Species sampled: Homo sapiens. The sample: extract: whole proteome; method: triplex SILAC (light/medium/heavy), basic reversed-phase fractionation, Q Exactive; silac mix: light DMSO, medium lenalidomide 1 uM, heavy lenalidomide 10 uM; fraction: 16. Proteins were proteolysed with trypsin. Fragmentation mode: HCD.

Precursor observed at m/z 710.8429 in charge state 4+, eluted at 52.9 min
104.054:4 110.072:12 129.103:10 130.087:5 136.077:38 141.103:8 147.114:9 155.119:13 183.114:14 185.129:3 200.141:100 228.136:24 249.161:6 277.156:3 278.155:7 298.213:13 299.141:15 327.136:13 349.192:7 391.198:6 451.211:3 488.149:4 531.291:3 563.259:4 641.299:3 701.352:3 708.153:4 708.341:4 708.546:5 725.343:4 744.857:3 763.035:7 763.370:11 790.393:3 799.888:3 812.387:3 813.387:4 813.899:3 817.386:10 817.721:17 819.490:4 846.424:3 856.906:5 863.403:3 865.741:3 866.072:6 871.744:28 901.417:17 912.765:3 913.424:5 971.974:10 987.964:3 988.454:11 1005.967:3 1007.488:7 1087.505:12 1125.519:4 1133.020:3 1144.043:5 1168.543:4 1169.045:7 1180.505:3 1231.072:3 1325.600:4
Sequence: NIYYLC(+57.02)APNRHLAEHSPYYEAMK
Probability correct: 99%
Theoretical neutral mass: 2839.3210 Da
Error: +7.5 ppm
Explained intensity: 75%
Backbone bonds with an ion: 14 of 22
Species: Homo sapiens
Neutral mass: 2839.342 Da
Peak assignments:
ion	m/z
y1	147.11
y2	278.16
y3	349.19
y5	641.30
y7	901.42
y7++	451.21
y8	988.45
y9	1125.52
y9++	563.26
y11	1325.60
y16++	971.97
y17++	1007.49
y18++	1087.51
y18+++	725.34
y19++	1144.04
y19+++	763.04
y20+++	817.39
y21+++	871.74
b2	228.14
b3	391.20
y1-H2O	129.10
y1-NH3	130.09
a2	200.14
int LA	185.13
int IY-CO	249.16
int IY	277.16
int YY-CO	299.14
int YY	327.14
imm(M)	104.05
imm(H)	110.07
imm(Y)	136.08
y19+++ iso1	763.37
y20+++ iso1	817.72